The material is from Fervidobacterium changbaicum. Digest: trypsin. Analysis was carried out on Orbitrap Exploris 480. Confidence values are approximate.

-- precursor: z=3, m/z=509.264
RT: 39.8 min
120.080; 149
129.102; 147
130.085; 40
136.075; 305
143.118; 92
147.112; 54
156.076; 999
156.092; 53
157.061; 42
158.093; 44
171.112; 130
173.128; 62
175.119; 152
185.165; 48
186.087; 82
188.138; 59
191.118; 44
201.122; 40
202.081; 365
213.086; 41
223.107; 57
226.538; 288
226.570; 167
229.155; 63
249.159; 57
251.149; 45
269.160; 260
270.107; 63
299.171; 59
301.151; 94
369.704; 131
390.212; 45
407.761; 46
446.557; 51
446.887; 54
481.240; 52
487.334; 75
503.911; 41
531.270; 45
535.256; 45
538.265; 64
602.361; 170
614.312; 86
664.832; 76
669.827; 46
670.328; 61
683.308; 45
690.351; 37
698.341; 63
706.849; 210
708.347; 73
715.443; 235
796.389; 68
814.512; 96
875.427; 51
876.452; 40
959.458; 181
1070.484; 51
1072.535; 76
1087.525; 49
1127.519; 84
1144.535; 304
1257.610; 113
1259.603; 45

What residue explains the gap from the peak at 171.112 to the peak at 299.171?
A gap of 128.059 fits glutamine (Q), residue mass 128.059.

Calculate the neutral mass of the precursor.
1524.770 Da, calculated as (m/z − 1.00728) × 3.

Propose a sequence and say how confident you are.
LGQYIRQEGPDLH, almost certain

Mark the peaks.
| m/z | ion |
|---|---|
| 136.075 | imm. Y |
| 143.118 | a2 |
| 156.076 | y1 |
| 171.112 | b2 |
| 251.149 | y2-H2O |
| 269.160 | y2 |
| 270.107 | internal GPD |
| 299.171 | b3 |
| 481.240 | y4 |
| 538.265 | y5 |
| 614.312 | y10(2+) |
| 669.827 | y11-NH3(2+) |
| 670.328 | y11-NH3(2+) M+1 |
| 698.341 | y12-NH3(2+) |
| 706.849 | y12(2+) |
| 1257.610 | b11 |

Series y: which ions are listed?
y1, y2, y4, y5, y10 and y12.

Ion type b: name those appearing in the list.
b2, b3 and b11.